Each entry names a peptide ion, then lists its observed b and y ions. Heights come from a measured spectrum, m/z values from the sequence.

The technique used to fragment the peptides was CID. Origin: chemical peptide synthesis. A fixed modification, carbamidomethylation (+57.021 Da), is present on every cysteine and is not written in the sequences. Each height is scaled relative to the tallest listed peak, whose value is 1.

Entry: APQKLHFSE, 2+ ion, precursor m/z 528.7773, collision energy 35
<pre>
169.097 ... 0.04 [b2]
235.092 ... 0.22 [y2]
269.671 ... 0.02 [b5++]
297.156 ... 0.05 [b3]
316.656 ... 0.06 [y5++]
338.200 ... 0.03 [b6++]
380.703 ... 0.01 [y6++]
382.161 ... 0.26 [y3]
411.735 ... 0.31 [b7++]
425.251 ... 0.07 [b4]
444.732 ... 0.14 [y7++]
455.251 ... 0.70 [b8++]
493.259 ... 0.89 [y8++]
519.220 ... 1.00 [y4]
538.335 ... 0.10 [b5]
632.304 ... 0.15 [y5]
675.394 ... 0.42 [b6]
760.399 ... 0.21 [y6]
822.462 ... 0.28 [b7]
888.457 ... 0.21 [y7]
909.494 ... 0.02 [b8]
985.510 ... 0.01 [y8]
</pre>

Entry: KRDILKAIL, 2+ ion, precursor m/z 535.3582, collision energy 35
<pre>
245.186 ... 0.03 [y2]
377.750 ... 0.10 [b6++]
400.230 ... 0.02 [b3]
413.269 ... 0.16 [b7++]
444.318 ... 0.03 [y4]
469.811 ... 1.00 [b8++]
471.311 ... 0.02 [y8++]
513.314 ... 0.02 [b4]
626.398 ... 0.06 [b5]
670.486 ... 0.01 [y6]
754.493 ... 0.11 [b6]
825.531 ... 0.06 [b7]
</pre>

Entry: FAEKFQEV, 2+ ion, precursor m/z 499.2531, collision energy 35
<pre>
219.113 ... 0.38 [b2]
247.129 ... 0.12 [y2]
325.679 ... 0.17 [y5++]
348.155 ... 0.12 [b3]
375.187 ... 0.06 [y3]
376.192 ... 0.06 [b6++]
390.200 ... 0.01 [y6++]
425.719 ... 0.01 [y7++]
440.714 ... 1.00 [b7++]
476.250 ... 0.31 [b4]
522.256 ... 0.06 [y4]
623.319 ... 0.08 [b5]
650.351 ... 0.17 [y5]
751.377 ... 0.49 [b6]
779.393 ... 0.74 [y6]
850.430 ... 0.10 [y7]
880.420 ... 0.40 [b7]
</pre>

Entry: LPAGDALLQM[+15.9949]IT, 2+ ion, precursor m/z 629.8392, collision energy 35
<pre>
233.150 ... 0.13 [y2]
380.185 ... 0.15 [y3]
454.230 ... 0.04 [b5]
508.244 ... 0.24 [y4]
525.267 ... 0.07 [b6]
621.328 ... 1.00 [y5]
638.351 ... 0.09 [b7]
734.412 ... 0.04 [y6]
751.435 ... 0.33 [b8]
805.449 ... 0.02 [y7]
879.493 ... 0.28 [b9]
977.497 ... 0.02 [y9]
1026.529 ... 0.76 [b10]
1139.613 ... 0.06 [b11]
</pre>

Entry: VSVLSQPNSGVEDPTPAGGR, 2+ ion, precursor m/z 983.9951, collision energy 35
<pre>
289.162 ... 0.01 [y3]
399.260 ... 0.02 [b4]
457.252 ... 0.15 [y5]
486.292 ... 0.02 [b5]
558.299 ... 0.01 [y6]
614.351 ... 0.11 [b6]
655.352 ... 0.36 [y7]
677.323 ... 0.05 [y14++]
741.353 ... 0.10 [y15++]
770.379 ... 0.16 [y8]
784.869 ... 0.06 [y16++]
825.446 ... 0.03 [b8]
841.411 ... 0.13 [y17++]
890.945 ... 0.09 [y18++]
899.422 ... 0.14 [y9]
912.479 ... 0.05 [b9]
934.461 ... 0.03 [y19++]
969.500 ... 0.05 [b10]
998.490 ... 0.04 [y10]
1055.512 ... 0.06 [y11]
1068.568 ... 0.06 [b11]
1142.544 ... 0.06 [y12]
1197.611 ... 0.13 [b12]
1256.587 ... 0.02 [y13]
1312.638 ... 0.13 [b13]
1353.639 ... 1.00 [y14]
1481.698 ... 0.06 [y15]
1510.738 ... 0.07 [b15]
1568.730 ... 0.06 [y16]
1678.828 ... 0.02 [b17]
1735.850 ... 0.01 [b18]
1792.871 ... 0.02 [b19]
</pre>

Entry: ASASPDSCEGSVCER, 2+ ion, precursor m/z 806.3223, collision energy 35
<pre>
304.162 ... 0.02 [y2]
317.146 ... 0.07 [b4]
464.192 ... 0.24 [y3]
529.225 ... 0.04 [b6]
563.261 ... 0.11 [y4]
616.257 ... 0.02 [b7]
648.253 ... 1.00 [y11++]
650.293 ... 0.07 [y5]
691.769 ... 0.45 [y12++]
707.314 ... 0.23 [y6]
727.288 ... 0.16 [y13++]
770.804 ... 0.03 [y14++]
776.288 ... 0.03 [b8]
836.357 ... 0.11 [y7]
905.331 ... 0.06 [b9]
962.352 ... 0.02 [b10]
996.387 ... 0.12 [y8]
1049.384 ... 0.04 [b11]
1083.419 ... 0.15 [y9]
1148.452 ... 0.09 [b12]
1198.446 ... 0.04 [y10]
1295.499 ... 0.46 [y11]
1308.483 ... 0.02 [b13]
1382.531 ... 0.03 [y12]
1437.526 ... 0.04 [b14]
</pre>

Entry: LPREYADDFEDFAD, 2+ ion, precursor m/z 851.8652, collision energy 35
<pre>
352.150 ... 0.08 [y3]
367.245 ... 0.06 [b3]
467.177 ... 0.04 [y4]
480.725 ... 0.02 [b8++]
496.288 ... 0.06 [b4]
554.259 ... 0.10 [b9++]
596.220 ... 0.09 [y5]
618.780 ... 0.11 [b10++]
659.351 ... 0.19 [b5]
676.294 ... 0.54 [b11++]
730.388 ... 0.26 [b6]
743.288 ... 0.18 [y6]
749.828 ... 1.00 [b12++]
785.346 ... 1.00 [b13++]
795.323 ... 0.33 [y13++]
845.415 ... 0.11 [b7]
960.442 ... 0.45 [b8]
973.342 ... 0.02 [y8]
1044.379 ... 0.07 [y9]
1107.510 ... 0.35 [b9]
1207.443 ... 0.03 [y10]
1236.553 ... 0.43 [b10]
1336.485 ... 0.02 [y11]
1351.580 ... 0.43 [b11]
1492.586 ... 0.01 [y12]
1498.649 ... 0.10 [b12]
</pre>

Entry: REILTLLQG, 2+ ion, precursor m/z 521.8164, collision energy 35
<pre>
204.098 ... 0.15 [y2]
317.182 ... 0.08 [y3]
363.729 ... 0.07 [b6++]
399.235 ... 0.02 [b3]
420.271 ... 1.00 [b7++]
430.266 ... 0.07 [y4]
484.300 ... 0.64 [b8++]
512.319 ... 0.72 [b4]
531.314 ... 0.03 [y5]
613.367 ... 0.12 [b5]
644.398 ... 0.01 [y6]
726.451 ... 0.33 [b6]
839.535 ... 0.38 [b7]
</pre>

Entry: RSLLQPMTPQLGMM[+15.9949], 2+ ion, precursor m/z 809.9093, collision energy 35
<pre>
297.094 ... 0.02 [y2]
354.115 ... 0.04 [y3]
357.224 ... 0.02 [b3]
413.734 ... 0.02 [b7++]
464.258 ... 0.02 [b8++]
467.199 ... 0.05 [y4]
470.309 ... 0.10 [b4]
512.784 ... 0.06 [b9++]
595.258 ... 0.03 [y5]
598.367 ... 1.00 [b5]
633.355 ... 0.04 [b11++]
661.866 ... 0.18 [b12++]
692.311 ... 0.74 [y6]
695.420 ... 0.06 [b6]
727.386 ... 0.07 [b13++]
793.358 ... 0.23 [y7]
826.460 ... 0.15 [b7]
927.508 ... 0.72 [b8]
1021.452 ... 0.97 [y9]
1024.561 ... 0.01 [b9]
1149.510 ... 0.07 [y10]
1152.619 ... 0.12 [b10]
1262.594 ... 0.04 [y11]
1265.703 ... 0.17 [b11]
1322.725 ... 0.04 [b12]
</pre>